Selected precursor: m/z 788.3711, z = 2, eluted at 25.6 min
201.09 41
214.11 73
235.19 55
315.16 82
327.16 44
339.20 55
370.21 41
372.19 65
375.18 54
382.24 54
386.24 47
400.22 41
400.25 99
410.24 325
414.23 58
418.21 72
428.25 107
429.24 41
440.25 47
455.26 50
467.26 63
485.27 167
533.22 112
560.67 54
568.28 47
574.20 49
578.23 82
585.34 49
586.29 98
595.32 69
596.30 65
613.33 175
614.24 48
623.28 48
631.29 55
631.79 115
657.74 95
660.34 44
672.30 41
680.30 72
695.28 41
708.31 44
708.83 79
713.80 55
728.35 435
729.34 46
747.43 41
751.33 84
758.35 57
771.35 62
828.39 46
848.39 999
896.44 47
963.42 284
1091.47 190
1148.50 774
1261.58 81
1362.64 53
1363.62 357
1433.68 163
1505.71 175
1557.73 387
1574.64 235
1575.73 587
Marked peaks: b4 = 315.16, a5 = 400.25, b5-H2O = 410.24, y3 = 418.21, b5 = 428.25, b6-H2O = 467.26, b6 = 485.27, y4 = 533.22, a7 = 585.34, b7-H2O = 595.32, b7-NH3 = 596.30, b7 = 613.33, y11 2+ = 631.29, y5 = 680.30, y13-NH3 2+ = 708.83, b8 = 728.35, y6 = 751.33, y7 = 848.39, b10 = 896.44, y8 = 963.42, y9 = 1091.47, y10 = 1148.50, y11 = 1261.58, y12 = 1362.64, y13 = 1433.68, p = 1575.73
Peptide call: AAATLGQDPAFDQDR - 99%
PTMs: none
Molecular formula: C66H102N20O25
Mass error: -3.1 ppm
Share of listed intensity explained: 64%
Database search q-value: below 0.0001
Organism: Caulobacter vibrioides
Measured neutral mass: 1574.728 Da
Order not fixed by the main ion series: Q13-R15

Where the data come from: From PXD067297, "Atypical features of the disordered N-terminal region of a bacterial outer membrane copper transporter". The sample was prepared from Caulobacter vibrioides NA1000. Conditions of this sample: strain: NA1000; medium: PYE. Digest: trypsin. Which instrument? timsTOF Pro.